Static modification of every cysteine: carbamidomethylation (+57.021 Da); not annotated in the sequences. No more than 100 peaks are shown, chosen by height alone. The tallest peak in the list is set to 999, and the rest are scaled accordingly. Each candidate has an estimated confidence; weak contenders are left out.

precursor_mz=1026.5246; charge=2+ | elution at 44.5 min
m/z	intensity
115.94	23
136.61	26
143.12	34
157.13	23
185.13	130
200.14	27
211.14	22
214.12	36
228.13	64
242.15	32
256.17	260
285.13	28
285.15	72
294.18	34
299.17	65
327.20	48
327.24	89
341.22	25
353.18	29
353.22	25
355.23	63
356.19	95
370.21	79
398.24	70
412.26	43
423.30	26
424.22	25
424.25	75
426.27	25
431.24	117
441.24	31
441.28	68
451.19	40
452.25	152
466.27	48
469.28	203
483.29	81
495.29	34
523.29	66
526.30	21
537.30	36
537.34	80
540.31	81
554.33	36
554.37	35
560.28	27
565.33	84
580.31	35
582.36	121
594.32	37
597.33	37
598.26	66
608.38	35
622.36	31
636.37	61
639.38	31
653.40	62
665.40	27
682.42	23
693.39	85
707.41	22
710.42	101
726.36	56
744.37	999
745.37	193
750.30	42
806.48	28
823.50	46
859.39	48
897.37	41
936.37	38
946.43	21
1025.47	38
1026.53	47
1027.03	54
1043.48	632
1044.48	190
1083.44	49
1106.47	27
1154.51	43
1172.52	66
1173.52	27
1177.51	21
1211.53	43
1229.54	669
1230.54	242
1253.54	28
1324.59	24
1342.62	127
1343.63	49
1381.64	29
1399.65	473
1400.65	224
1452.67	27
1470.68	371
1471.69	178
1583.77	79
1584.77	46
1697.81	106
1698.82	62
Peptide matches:
1. IAAVNLAGIGEPSDPSEHFK - 0.99
Formula: C91H142N24O30; Mass error: +1.1 ppm; Bonds covered: 16 of 19; Protein match: Myomesin-2 (MYOM2, P54296); Protein's organism: Homo sapiens; Order not fixed by the main ion series: I1-A2, P15-S16, F19-K20
Fragment matches:
- 294.18: y2
- 431.24: y3
- 560.28: y4
- 744.37: y6
- 859.39: y7
- 946.43: y8
- 1043.48: y9
- 1172.52: y10
- 1229.54: y11
- 1342.62: y12
- 1399.65: y13
- 1470.68: y14
- 1583.77: y15
- 1697.81: y16
- 185.13: b2
- 256.17: b3
- 355.23: b4
- 469.28: b5
- 582.36: b6
- 653.40: b7
- 710.42: b8
- 823.50: b9
- 726.36: y6-18
- 1154.51: y10-18
- 1211.53: y11-18
- 1381.64: y13-18
- 1452.67: y14-18
- 452.25: b5-17
- 565.33: b6-17
- 636.37: b7-17
- 693.39: b8-17
- 806.48: b9-17
- 157.13: a2
- 327.24: a4
- 441.28: a5
- 554.37: a6
- 682.42: a8
- 1026.53: p^2+
- 200.14: internal NL-28
- 214.12: internal VN
- 228.13: internal NL
- 242.15: internal AAV
- 285.13: internal HF
- 285.15: internal AVN
- 299.17: internal NLA
- 327.20: internal VNL
- 356.19: internal AAVN
- 398.24: internal AVNL
- 451.19: internal PSEH
- 598.26: internal PSEHF
- 745.37: y6 iso1
- 1027.03: p^2+ iso1
- 1044.48: y9 iso1
- 1173.52: y10 iso1
- 1230.54: y11 iso1
- 1343.63: y12 iso1
- 1400.65: y13 iso1
- 1471.69: y14 iso1
- 1584.77: y15 iso1
- 1698.82: y16 iso1

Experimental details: This sample is of Homo sapiens origin. Experimental condition: material: right atrium biopsy; clinical group: mitral valve regurgitation; fraction: 8. The proteins were cleaved with trypsin. The spectra come from Q Exactive, and fragmentation was by HCD.